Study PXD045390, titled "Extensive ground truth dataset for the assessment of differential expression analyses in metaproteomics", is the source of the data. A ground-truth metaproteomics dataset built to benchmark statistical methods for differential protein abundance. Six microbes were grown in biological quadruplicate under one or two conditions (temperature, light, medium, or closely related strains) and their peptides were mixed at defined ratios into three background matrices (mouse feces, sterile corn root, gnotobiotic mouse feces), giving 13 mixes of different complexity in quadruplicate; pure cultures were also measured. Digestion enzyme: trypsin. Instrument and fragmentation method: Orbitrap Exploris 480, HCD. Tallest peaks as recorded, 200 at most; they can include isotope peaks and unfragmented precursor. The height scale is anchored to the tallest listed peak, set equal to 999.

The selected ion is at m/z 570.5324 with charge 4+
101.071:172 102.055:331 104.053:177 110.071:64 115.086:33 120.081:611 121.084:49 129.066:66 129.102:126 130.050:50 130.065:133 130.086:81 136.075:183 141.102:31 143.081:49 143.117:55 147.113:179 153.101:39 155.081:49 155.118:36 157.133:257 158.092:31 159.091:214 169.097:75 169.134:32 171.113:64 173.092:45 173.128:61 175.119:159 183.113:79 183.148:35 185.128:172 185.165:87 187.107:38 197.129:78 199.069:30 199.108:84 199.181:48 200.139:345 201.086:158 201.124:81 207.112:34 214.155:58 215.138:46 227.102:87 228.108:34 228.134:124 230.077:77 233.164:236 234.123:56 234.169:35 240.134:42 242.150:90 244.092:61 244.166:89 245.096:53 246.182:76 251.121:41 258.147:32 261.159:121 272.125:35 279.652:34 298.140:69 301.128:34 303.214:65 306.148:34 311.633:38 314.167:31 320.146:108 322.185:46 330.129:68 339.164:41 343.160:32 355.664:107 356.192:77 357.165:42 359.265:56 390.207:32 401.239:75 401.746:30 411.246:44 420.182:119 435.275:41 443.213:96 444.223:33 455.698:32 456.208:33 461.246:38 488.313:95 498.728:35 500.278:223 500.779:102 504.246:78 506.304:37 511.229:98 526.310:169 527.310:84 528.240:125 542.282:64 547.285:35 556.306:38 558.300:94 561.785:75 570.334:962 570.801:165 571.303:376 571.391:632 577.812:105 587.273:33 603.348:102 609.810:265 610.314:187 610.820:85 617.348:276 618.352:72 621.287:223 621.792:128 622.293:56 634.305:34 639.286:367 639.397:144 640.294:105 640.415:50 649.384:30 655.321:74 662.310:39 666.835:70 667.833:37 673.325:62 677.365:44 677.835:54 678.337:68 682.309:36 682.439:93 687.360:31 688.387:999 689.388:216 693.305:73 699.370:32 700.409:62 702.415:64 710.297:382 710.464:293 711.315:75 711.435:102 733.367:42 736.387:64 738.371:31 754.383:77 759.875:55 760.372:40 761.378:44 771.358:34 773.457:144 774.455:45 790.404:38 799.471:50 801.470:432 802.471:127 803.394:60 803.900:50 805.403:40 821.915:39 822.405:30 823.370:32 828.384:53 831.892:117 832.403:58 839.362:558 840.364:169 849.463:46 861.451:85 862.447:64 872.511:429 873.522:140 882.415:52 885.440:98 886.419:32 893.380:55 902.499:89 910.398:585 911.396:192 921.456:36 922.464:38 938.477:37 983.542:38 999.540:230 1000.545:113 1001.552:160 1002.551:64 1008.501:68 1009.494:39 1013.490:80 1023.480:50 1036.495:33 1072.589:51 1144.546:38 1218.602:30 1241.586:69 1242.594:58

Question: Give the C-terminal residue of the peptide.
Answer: It is arginine (R).

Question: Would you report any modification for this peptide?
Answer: Yes. To report: oxidation on M11.

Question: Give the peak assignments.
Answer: 175.119 (y1 +R); 303.214 (y2 +K); 547.285 (y4 +DE); 662.310 (y5 +D); 790.404 (y6 +K); 861.451 (y7 +A); 1218.602 (y10 +PM[+15.9949]L); 609.810 (y10++); 666.835 (y11++ +N); 759.875 (y12++ +W); 803.394 (y13++ +S); 831.892 (y14++ +G); 261.159 (b2 +FL); 390.207 (b3 +E); 504.246 (b4 +N); 761.378 (b7 +LGS); 158.092 (y1-NH3); 577.812 (y10-CH4SO++); 233.164 (a2); 760.372 (prec+++); 102.055 (imm. E); 104.053 (imm. M); 120.081 (imm. F); 159.091 (imm. W); 121.084 (imm. F iso1); 234.169 (a2 iso1); 610.314 (y10++ iso1); 610.820 (y10++ iso2); 803.900 (y13++ iso1); 862.447 (y7 iso1)

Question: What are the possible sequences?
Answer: FLENLGSWNPM[+15.9949]LAKDDEKR
Probability correct: 99%

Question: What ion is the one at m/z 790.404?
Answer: The ion at m/z 790.404 is y6, corresponding to the last 6 residues (KDDEKR), charge 1+.